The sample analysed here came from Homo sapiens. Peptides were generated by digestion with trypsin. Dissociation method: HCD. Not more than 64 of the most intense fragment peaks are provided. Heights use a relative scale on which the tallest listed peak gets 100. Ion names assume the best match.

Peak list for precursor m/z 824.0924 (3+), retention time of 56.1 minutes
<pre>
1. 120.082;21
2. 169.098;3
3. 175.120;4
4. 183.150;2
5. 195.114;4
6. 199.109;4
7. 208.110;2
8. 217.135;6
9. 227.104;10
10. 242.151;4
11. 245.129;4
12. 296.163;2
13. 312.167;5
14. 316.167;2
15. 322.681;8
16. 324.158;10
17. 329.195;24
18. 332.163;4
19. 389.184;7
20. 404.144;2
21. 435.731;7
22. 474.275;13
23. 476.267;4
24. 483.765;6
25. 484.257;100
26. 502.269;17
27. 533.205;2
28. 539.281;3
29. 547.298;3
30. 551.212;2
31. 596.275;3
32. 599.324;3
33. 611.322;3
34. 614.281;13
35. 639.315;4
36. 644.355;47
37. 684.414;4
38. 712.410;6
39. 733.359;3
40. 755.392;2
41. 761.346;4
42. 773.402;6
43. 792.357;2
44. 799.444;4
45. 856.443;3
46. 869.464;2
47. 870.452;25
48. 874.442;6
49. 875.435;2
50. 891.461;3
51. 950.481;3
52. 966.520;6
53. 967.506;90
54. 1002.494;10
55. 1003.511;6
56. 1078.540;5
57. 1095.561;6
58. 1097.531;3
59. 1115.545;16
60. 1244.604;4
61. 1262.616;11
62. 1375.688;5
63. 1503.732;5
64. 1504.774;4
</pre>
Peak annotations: y9²⁺ 484.26, y9 967.51, y6 644.36, y8 870.45, y3 329.20, imm. F 120.08, b5 502.27, b12 1115.55, a5 474.28, b13 1262.62, internal-PPQ(+0.98) 324.16, internal-PQ(+0.98) 227.10, y6²⁺ 322.68, y8²⁺ 435.73, b4 389.18, y10 1095.56, b7 712.41, y7 773.40, a2 217.14, y10-NH3 1078.54, y3-NH3 312.17, b14 1375.69, internal-PPQ(+0.98)PAF 639.32, y4 476.27, b8 799.44, internal-PP 195.11, internal-PQ(+0.98)-CO 199.11, b13-H2O 1244.60, b2 245.13, y1 175.12, a7 684.41, internal-LQ 242.15, b3 332.16, y9-NH3 950.48, y5 547.30, internal-PA 169.10, b6 599.32, b12-H2O 1097.53, internal-PAF 316.17
Suggested sequence: PFSGLPLSGGSDFLQPPQ(+0.98)PAFPGR, 99%
Molecular formula: C115H168N28O33
Calculated mass: 2469.2329 Da
Intensity explained: 83%
Bond coverage: 18 of 23
Organism: Homo sapiens
Observed mass: 2469.255 Da
Stretches of unproven order: P1-F2, G9-D12, P22-G23